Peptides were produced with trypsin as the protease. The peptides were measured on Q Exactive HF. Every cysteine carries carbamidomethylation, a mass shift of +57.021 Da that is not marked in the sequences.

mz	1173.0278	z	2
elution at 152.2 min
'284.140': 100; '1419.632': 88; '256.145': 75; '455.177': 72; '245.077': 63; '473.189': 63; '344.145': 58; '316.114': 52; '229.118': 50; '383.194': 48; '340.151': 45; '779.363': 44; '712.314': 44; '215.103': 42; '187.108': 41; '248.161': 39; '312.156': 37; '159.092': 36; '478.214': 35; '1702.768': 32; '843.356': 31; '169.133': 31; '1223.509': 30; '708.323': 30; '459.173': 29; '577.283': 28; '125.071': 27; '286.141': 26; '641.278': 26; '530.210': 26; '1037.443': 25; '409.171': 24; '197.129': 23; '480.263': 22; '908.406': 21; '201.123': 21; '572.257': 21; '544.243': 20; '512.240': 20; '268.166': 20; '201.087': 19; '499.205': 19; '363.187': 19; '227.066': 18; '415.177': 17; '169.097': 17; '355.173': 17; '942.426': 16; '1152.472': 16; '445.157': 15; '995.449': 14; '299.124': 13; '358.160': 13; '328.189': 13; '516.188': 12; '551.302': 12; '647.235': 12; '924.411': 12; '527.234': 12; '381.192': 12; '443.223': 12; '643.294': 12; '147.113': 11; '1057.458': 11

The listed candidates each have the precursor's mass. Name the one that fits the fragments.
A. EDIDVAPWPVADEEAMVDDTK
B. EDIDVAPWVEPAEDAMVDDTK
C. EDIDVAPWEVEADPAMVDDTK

Best fit: A
Matched b and y ions by option: 18 for A, 14 for B and 14 for C.

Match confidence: confident
What each peak is: 147.11 y1; 159.09 immonium W; 169.10 internal AP; 169.13 internal PV-CO; 187.11 internal DV-CO; 197.13 internal PV; 201.09 internal EA; 201.12 internal DI-CO; 215.10 internal DV; 227.07 b2-H2O; 229.12 internal DI; 245.08 b2; 248.16 y2; 256.15 internal PW-CO; 268.17 internal VAP; 284.14 internal PW; 286.14 internal DVA; 316.11 internal ADE; 328.19 internal IDV; 340.15 b3-H2O; 344.15 internal DID; 358.16 b3; 363.19 y3; 381.19 internal PWP; 383.19 internal DVAP; 445.16 internal ADEE; 455.18 b4-H2O; 473.19 b4; 478.21 y4; 480.26 internal PWPV; 551.30 internal PWPVA; 572.26 b5; 577.28 y5; 641.28 internal PVADEE; 643.29 b6; 708.32 y6; 779.36 y7; 908.41 y8; 1037.44 y9; 1152.47 y10; 1223.51 y11; 1419.63 y13; 1702.77 y15